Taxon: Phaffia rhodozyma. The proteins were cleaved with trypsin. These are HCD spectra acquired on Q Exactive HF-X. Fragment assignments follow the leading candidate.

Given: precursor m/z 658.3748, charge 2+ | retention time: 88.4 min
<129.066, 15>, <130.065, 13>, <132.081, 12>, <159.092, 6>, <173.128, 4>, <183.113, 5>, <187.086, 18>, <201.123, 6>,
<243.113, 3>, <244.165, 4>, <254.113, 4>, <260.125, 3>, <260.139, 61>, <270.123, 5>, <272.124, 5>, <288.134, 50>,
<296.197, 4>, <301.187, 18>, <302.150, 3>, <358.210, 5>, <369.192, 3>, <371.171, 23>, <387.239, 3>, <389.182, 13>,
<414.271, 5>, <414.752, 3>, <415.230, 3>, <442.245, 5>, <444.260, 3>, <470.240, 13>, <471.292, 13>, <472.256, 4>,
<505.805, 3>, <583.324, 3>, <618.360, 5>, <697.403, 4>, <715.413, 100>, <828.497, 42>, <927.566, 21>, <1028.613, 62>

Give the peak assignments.
244.17 = y2 +PK; 301.19 = y3 +G; 414.27 = y4 +L; 471.29 = y5 +G; 618.36 = y6 +F; 715.41 = y7 +P; 358.21 = y7(2+); 828.50 = y8 +L; 414.75 = y8(2+); 927.57 = y9 +V; 1028.61 = y10 +T; 288.13 = b2 +TW; 389.18 = b3 +T; 505.81 = y10-18(2+); 270.12 = b2-18; 371.17 = b3-18; 470.24 = b4-18; 583.32 = b5-18; 260.14 = a2; 173.13 = int(TV-28); 183.11 = int(TV-18); 201.12 = int(TV); 302.15 = int(PFG); 472.26 = int(PFGLG); 159.09 = immonium W

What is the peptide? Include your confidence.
{"TWTVLPFGLGPK": "near certain"}

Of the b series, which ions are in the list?
b2 and b3.

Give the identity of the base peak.
m/z 715.413, ion y7, the last 7 residues (PFGLGPK), charge 1+.

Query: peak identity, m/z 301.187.
It is y3 at m/z 301.187: the last 3 residues (GPK), charge 1+.